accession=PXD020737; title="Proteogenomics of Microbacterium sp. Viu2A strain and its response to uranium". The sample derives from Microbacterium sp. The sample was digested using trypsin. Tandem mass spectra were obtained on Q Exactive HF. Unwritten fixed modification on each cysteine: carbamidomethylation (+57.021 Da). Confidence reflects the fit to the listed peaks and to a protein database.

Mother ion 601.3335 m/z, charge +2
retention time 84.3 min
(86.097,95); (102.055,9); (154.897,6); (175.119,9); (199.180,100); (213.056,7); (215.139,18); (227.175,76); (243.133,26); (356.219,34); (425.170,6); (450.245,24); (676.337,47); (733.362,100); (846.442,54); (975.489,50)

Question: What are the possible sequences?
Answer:
- LLELGPEGFAR (0.99)

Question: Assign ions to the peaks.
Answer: 733.36 y7, 199.18 a2, 86.10 immonium L/I, 227.18 b2, 846.44 y8, 975.49 y9, 676.34 y6, 356.22 b3, 243.13 internal-LE, 450.25 y4, 215.14 internal-LE-28, 102.06 immonium E, 175.12 y1

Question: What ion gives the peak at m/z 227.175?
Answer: The signal at m/z 227.175 is annotated b2: the first 2 residues (LL), charge 1+.

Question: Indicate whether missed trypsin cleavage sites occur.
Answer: It has none.